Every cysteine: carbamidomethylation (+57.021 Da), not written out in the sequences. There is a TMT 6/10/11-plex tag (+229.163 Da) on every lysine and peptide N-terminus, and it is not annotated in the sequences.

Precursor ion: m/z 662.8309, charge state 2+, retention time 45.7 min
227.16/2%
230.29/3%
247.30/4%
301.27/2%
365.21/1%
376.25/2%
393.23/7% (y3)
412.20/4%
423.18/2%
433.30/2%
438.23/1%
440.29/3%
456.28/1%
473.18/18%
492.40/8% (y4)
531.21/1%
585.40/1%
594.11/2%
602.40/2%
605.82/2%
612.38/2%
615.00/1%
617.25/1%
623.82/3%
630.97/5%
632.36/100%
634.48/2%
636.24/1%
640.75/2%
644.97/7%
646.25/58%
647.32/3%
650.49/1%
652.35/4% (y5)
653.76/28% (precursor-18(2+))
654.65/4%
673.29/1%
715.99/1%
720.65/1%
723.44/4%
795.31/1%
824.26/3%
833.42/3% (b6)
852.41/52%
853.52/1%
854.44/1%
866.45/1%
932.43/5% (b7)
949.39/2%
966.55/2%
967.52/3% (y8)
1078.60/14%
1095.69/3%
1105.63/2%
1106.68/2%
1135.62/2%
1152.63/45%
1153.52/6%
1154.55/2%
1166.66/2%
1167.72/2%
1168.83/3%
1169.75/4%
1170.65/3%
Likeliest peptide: AGTDVCVM[+15.9949]AR, probability 85%; or something else, probability 15%
Mods: oxidation on M8; Precursor error: -0.4 ppm; Taxon: Paratrimastix pyriformis; Precursor neutral mass: 1323.647 Da; Residues the ladder does not order: A1-G2, T3-V5, M8-R10

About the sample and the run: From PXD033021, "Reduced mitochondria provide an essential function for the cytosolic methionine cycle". Sample organism: Paratrimastix pyriformis. Recorded for this sample: material: cells; tmt channels: differential centrifugation subcellular fractions (LOPIT). Proteins were subjected to digestion with trypsin. Instrument: Orbitrap Fusion (fragmentation by CID). Fragments were measured at unit resolution, so match them within 0.5 m/z.